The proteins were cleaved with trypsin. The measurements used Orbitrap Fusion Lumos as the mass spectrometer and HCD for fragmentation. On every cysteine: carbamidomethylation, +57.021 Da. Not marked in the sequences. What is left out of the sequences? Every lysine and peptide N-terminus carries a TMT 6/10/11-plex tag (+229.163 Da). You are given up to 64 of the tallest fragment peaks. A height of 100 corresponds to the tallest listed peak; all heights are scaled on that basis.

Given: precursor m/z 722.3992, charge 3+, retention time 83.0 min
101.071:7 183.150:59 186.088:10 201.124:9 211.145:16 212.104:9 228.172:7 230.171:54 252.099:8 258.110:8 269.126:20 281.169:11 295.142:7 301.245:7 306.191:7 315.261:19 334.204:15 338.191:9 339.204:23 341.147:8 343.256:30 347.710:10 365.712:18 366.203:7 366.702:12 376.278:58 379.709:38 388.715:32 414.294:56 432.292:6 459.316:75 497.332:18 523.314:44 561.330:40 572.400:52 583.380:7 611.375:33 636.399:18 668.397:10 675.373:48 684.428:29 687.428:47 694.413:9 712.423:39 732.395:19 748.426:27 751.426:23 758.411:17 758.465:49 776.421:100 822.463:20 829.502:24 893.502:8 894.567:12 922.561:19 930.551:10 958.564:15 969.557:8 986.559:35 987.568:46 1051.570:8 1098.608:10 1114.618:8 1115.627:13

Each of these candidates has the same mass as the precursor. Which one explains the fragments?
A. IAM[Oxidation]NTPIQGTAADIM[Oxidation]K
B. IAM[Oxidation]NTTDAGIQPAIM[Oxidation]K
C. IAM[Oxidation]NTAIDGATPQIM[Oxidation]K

Choice A (IAM[Oxidation]NTPIQGTAADIM[Oxidation]K). Ion matches (b and y): 14 for A, 8 for B and 8 for C.

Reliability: very high, 99%
Fragment matches:
mz,ion
376.278,y1
523.314,y2
636.399,y3
751.426,y4
822.463,y5
893.502,y6
1051.570,y8
343.256,b1
414.294,b2
561.330,b3
675.373,b4
776.421,b5
986.559,b7
1114.618,b8
459.316,y2-CH4SO
572.400,y3-CH4SO
687.428,y4-CH4SO
758.465,y5-CH4SO
829.502,y6-CH4SO
930.551,y7-CH4SO
987.568,y8-CH4SO
1115.627,y9-CH4SO
497.332,b3-CH4SO
611.375,b4-CH4SO
712.423,b5-CH4SO
758.411,b5-H2O
922.561,b7-CH4SO
315.261,a1
748.426,a5
958.564,a7
258.110,internal AAD
339.204,internal PIQ
101.071,imm Q
230.171,intact tag